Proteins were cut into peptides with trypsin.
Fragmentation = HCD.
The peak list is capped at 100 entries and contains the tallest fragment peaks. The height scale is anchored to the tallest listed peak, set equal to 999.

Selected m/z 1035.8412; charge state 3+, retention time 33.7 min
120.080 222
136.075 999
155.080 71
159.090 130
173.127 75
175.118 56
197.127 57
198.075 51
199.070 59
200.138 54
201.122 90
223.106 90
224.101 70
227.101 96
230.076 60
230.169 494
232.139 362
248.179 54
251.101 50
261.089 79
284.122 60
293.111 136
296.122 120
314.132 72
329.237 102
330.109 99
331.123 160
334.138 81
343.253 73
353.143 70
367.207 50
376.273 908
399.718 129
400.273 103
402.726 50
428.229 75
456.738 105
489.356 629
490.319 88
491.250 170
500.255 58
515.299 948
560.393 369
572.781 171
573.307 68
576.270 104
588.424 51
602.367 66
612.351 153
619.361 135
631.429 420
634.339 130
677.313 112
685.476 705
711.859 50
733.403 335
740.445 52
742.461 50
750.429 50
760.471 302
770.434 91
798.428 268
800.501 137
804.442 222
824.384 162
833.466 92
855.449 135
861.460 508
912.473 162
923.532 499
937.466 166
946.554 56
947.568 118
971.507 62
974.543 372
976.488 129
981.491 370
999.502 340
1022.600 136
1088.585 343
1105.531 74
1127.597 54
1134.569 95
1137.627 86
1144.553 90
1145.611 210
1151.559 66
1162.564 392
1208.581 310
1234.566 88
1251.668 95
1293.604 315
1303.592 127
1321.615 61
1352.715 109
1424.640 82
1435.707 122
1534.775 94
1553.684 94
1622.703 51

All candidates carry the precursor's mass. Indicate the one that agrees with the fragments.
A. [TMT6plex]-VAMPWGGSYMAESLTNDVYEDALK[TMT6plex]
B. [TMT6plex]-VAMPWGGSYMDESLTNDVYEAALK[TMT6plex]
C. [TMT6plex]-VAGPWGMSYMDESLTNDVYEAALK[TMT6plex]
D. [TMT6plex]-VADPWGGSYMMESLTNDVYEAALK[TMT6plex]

D, sequence [TMT6plex]-VADPWGGSYMMESLTNDVYEAALK[TMT6plex]. Count the b and y ions that match: 5 for A, 15 for B, 15 for C and 23 for D.

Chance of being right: 99%
Annotated peaks: 376.273: y1+, 489.356: y2+, 560.393: y3+, 631.429: y4+, 760.471: y5+, 923.532: y6+, 1022.600: y7+, 1137.627: y8+, 1251.668: y9+, 1352.715: y10+, 733.403: y11++, 329.237: b1+, 400.273: b2+, 515.299: b3+, 612.351: b4+, 798.428: b5+, 855.449: b6+, 912.473: b7+, 999.502: b8+, 1162.564: b9+, 1293.604: b10+, 1424.640: b11+, 1553.684: b12+, 742.461: y5-H2O+, 981.491: b8-H2O+, 1144.553: b9-H2O+, 1622.703: b13-H2O+, 770.434: a5+, 971.507: a8+, 1134.569: a9+, 173.127: internal-SL-CO, 201.122: internal-SL, 223.106: internal-SY-CO, 230.076: internal-ND, 251.101: internal-SY, 261.089: internal-ME, 284.122: internal-ADP, 293.111: internal-YE, 331.123: internal-TND, 136.075: immonium Y, 159.090: immonium W, 230.169: intact tag
Probable second peptide in the scan: [TMT6plex]-TVGM[Oxidation]VAGDEESYEVFADLFDPVIK[TMT6plex] (3+), giving 588.424: y3+, 634.339: b4+, 685.476: y4+, 800.501: y5+, 804.442: b6+, 861.460: b7+, 947.568: y6+, 976.488: b8+, 1105.531: b9+, 1234.566: b10+